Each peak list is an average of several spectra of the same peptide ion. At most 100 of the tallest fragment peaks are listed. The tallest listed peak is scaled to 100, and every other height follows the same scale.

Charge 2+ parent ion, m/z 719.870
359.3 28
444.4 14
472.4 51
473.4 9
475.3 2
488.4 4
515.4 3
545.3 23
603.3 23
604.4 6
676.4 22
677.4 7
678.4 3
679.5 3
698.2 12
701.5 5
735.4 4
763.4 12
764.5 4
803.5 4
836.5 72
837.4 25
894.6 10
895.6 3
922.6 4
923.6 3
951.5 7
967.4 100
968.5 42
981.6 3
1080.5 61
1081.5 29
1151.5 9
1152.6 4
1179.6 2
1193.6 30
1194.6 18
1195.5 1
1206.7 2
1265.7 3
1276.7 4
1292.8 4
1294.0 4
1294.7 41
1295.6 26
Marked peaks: 488.4 -> y4+ | 545.3 -> y5+ | 676.4 -> y6+ | 836.5 -> y7+ | 967.4 -> y8+ | 1080.5 -> y9+ | 1193.6 -> y10+ | 472.4 -> b3+ | 603.3 -> b4+ | 763.4 -> b5+ | 894.6 -> b6+ | 951.5 -> b7+ | 1151.5 -> b9+ | 444.4 -> a3+ | 735.4 -> a5+ | 359.3 -> y3+ or b2+ | 473.4 -> b3+ isotope | 604.4 -> b4+ isotope | 677.4 -> y6+ isotope | 764.5 -> b5+ isotope | 837.4 -> y7+ isotope | 895.6 -> b6+ isotope | 968.5 -> y8+ isotope | 1081.5 -> y9+ isotope | 1152.6 -> b9+ isotope | 1194.6 -> y10+ isotope
Interpretation: [iTRAQ4plex]-TLLMC[Carbamidomethyl]MGEALR 0.99
Modified residues: an iTRAQ 4-plex tag on the N-terminus and carbamidomethylation on C5; Residues whose order the peaks leave open: E8-A9, L10-R11

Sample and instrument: In terms of species, the sample is from Arabidopsis thaliana. Peptides were fragmented with CID. MS2 resolution: low (0.5 m/z tolerance).